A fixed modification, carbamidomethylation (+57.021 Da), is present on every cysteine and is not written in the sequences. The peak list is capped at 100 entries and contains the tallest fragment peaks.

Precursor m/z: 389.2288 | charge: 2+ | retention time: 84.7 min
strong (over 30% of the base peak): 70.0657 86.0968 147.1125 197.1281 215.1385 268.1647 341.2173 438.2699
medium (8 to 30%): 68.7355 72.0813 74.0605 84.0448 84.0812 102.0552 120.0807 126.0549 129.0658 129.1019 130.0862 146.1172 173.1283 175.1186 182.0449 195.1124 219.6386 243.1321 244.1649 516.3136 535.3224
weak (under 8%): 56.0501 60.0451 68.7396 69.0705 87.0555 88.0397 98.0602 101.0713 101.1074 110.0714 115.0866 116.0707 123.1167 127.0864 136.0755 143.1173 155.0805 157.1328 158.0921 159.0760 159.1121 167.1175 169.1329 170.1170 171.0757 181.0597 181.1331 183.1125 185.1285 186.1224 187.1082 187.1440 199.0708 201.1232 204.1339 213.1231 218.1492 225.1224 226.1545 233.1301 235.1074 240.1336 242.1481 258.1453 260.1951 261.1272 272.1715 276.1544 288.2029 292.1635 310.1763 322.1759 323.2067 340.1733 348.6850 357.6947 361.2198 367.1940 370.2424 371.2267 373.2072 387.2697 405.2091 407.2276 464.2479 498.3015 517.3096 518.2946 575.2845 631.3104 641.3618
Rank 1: EIPPPPK
ID confidence: 0.98
Other candidates: -
Modified residues: none
Monoisotopic mass: 776.4432 Da
Error: -0.2 ppm
Bonds covered: 5 of 6
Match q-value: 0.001
Protein match: Si:ch211-243g18.2 (si:ch211-243g18.2, F6P9S6)
Protein positions: 384-390
Protein's organism: Danio rerio
Residues the ladder does not order: E1-I2
Fragment assignments: 147.1125: y1 | 244.1649: y2 | 341.2173: y3 | 438.2699: y4 | 219.6386: y4(2+) | 535.3224: y5 | 268.1647: y5(2+) | 243.1321: b2 | 129.1019: y1-H2O | 130.0862: y1-NH3 | 226.1545: y2-H2O | 323.2067: y3-H2O | 518.2946: y5-NH3 | 225.1224: b2-H2O | 322.1759: b3-H2O | 102.0552: a1 | 215.1385: a2 | 167.1175: int PP-CO | 195.1124: int PP | 292.1635: int PPP | 70.0657: Imm-P | 84.0448: Imm-E-H2O | 84.0812: Imm-K-NH3 | 86.0968: Imm-L/I | 101.1074: Imm-K

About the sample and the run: The origin of the sample is Danio rerio. Recorded for this sample: material: whole brain homogenate. Digested with trypsin. The instrument used was Q Exactive.